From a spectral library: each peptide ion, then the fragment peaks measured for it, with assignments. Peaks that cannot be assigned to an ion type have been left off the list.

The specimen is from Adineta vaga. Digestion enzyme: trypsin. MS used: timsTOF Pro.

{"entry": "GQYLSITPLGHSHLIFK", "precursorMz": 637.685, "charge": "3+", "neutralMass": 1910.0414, "Mz": [277.154,294.181,302.171,332.123,349.150,407.263,469.765,520.348,549.274,574.832,625.357,657.414,681.904,682.402,716.411,725.415,744.440,772.958,781.957,782.457,854.983,863.489,938.520,1148.656,1249.707], "rel": [7.79,16.05,15.14,14.37,10.84,12.04,12.68,8.09,7.89,60.79,62.30,8.61,10.90,13.04,12.19,100.00,16.11,11.97,49.98,54.83,12.90,59.81,22.78,43.85,6.50], "ion": ["y2-NH3","y2","internal SIT","b3-NH3","b3","y3","y8(2+)","y4","b5","y10(2+)","y11(2+)","y5","y12(2+)","y12(2+) M+1","y13-H2O(2+)","y13(2+)","y6","y14-H2O(2+)","y14(2+)","y14(2+) M+1","y15-NH3(2+)","y15(2+)","y8","y10","y11"]}
Match confidence: 0.99

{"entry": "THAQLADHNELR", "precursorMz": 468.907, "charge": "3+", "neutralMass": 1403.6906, "Mz": [288.203,334.677,337.163,392.195,417.243,427.709,428.217,435.224,438.212,484.254,514.264,531.289,539.281,539.769,548.279,551.295,583.801,668.346,737.358,766.347,783.374,836.397,854.413,950.469,967.496], "rel": [21.15,16.28,9.84,12.48,18.60,16.08,11.48,48.61,10.28,25.81,20.28,100.00,18.48,11.44,10.60,13.76,27.59,59.62,17.04,10.12,58.30,10.60,45.63,12.04,38.11], "ion": ["y2","y5(2+)","internal HAQ","y6(2+)","y3","y7(2+)","internal QLAD","y11(3+)","b4","y8(2+)","y4-NH3","y4","y9-H2O(2+)","y9-NH3(2+)","y9(2+)","b5","y10(2+)","y5","b7","y6-NH3","y6","y7-H2O","y7","y8-NH3","y8"]}
Match confidence: 0.99

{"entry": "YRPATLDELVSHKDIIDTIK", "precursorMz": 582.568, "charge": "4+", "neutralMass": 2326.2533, "Mz": [286.158,303.147,320.172,460.267,473.734,476.273,488.261,561.315,571.296,585.328,589.312,634.866,691.412,702.397,747.425,755.922,804.445,813.439,817.417,817.478,945.561,946.459,1169.653], "rel": [9.65,15.30,6.20,17.18,7.52,11.43,20.62,29.83,23.29,19.51,100.00,21.97,13.85,17.64,15.98,21.03,10.41,18.32,31.88,12.96,6.97,15.52,10.07], "ion": ["b5-H2O(2+)","b2-NH3","b2","a4","b8(2+)","y4","b4","a5","b5-H2O","y10(2+)","b5","y11(2+)","y12(2+)","b6","y13-NH3(2+)","y13(2+)","y14-H2O(2+)","y14(2+)","b7","y7","y8","b8","y10"]}
Match confidence: 0.99